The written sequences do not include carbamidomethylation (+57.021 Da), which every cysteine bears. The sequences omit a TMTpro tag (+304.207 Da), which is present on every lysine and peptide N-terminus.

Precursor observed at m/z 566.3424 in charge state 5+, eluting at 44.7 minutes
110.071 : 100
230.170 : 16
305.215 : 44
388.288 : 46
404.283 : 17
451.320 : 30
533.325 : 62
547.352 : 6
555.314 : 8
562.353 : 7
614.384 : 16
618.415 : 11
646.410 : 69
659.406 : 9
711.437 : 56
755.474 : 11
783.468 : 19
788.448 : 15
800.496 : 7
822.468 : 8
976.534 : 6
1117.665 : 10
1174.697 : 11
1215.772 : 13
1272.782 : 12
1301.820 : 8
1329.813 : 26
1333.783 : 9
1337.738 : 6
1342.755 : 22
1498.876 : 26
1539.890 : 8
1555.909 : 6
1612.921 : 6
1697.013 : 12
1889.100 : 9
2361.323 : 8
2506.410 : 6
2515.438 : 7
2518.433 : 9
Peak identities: y(1) +K = 451.320 | y(2) +Y = 614.384 | y(3) +P = 711.437 | y(5) +KE = 1272.782 | y(7) +PE = 1498.876 | y(8) +N = 1612.921 | b(1) +V = 404.283 | b(2) +E = 533.325 | b(3) +L = 646.410 | b(4) +H = 783.468 | b(5) +K = 1215.772 | b(6) +N = 1329.813 | b(8) +PE = 1555.909 | y(4)-H2O = 822.468 | a(3) = 618.415 | a(4) = 755.474 | a(6) = 1301.820 | int KN = 547.352 | int EK = 562.353 | int PEK = 659.406 | int PEKE = 788.448 | Imm-H = 110.071 | tag ion = 305.215
Assignment: VELHKNPEKEPYK
Confidence in the match: 0.99
Not ruled out: none in contention
Elemental formula: C105[13C]28H215N23[15N]8O34
Matched intensity: 74%
Backbone bonds with an ion: 10 of 12
Order not fixed by the main ion series: P7-E8, K9-E10

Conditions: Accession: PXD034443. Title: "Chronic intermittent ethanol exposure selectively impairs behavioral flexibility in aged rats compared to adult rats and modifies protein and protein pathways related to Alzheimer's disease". Source organism: Rattus norvegicus. The sample: material: hippocampus; time: young adult (8 weeks old at start); tmt mix: ethanol gavage and water gavage rats; fraction: 10. The protease used was trypsin. Spectrometer: Q Exactive HF.